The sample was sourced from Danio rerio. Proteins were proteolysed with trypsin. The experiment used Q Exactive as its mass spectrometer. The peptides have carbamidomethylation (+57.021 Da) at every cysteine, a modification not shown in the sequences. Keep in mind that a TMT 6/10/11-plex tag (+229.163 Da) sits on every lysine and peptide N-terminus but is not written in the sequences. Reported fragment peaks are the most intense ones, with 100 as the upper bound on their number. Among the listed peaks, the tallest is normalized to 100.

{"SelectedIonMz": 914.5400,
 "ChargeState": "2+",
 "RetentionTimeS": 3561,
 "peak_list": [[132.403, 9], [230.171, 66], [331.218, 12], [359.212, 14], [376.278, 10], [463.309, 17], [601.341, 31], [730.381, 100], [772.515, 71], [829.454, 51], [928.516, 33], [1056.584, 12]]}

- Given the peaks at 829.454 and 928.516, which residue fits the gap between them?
  Here the gap is 99.062, a match for valine (V) with its residue mass of 99.068.

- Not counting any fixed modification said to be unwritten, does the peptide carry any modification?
  Modifications to report: none.

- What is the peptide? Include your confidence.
  1. ELEEVVQPIVSK (secure, 99%)

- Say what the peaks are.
  m/z 376.278: y1
m/z 463.309: y2
m/z 772.515: y5
m/z 359.212: b1
m/z 601.341: b3
m/z 730.381: b4
m/z 829.454: b5
m/z 928.516: b6
m/z 1056.584: b7
m/z 331.218: a1
m/z 230.171: cleaved tag